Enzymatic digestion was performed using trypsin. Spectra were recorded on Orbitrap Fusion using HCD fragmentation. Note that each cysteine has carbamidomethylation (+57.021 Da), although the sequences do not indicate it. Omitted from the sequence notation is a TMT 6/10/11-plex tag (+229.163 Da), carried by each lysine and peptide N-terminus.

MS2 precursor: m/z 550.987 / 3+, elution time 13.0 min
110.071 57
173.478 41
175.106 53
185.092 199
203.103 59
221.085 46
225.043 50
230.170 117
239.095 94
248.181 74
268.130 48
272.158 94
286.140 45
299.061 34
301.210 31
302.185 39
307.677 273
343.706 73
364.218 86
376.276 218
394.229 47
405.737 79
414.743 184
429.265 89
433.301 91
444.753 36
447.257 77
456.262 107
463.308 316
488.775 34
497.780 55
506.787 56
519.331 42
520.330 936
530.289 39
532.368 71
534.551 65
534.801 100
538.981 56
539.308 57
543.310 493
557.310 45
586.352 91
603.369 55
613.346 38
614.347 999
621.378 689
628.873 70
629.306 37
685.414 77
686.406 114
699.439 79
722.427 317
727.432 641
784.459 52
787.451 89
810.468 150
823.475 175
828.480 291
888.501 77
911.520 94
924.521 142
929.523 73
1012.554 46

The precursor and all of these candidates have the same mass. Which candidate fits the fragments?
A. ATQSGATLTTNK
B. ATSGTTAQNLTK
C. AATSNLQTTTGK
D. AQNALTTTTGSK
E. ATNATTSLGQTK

D, peptide AQNALTTTTGSK. Matching b and y ions: 2 for A, 2 for B, 4 for C, 14 for D and 2 for E.

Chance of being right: 99%
Interpreted peaks: 376.276 = y1 | 463.308 = y2 | 520.330 = y3 | 621.378 = y4 | 722.427 = y5 | 823.475 = y6 | 924.521 = y7 | 301.210 = b1 | 429.265 = b2 | 543.310 = b3 | 614.347 = b4 | 727.432 = b5 | 828.480 = b6 | 929.523 = b7 | 603.369 = y4-H2O | 302.185 = y4-H2O^2 | 810.468 = b6-H2O | 911.520 = b7-H2O | 586.352 = a4 | 699.439 = a5 | 175.106 = int. TT-CO | 185.092 = int. TT-H2O | 203.103 = int. TT | 230.170 = cleaved tag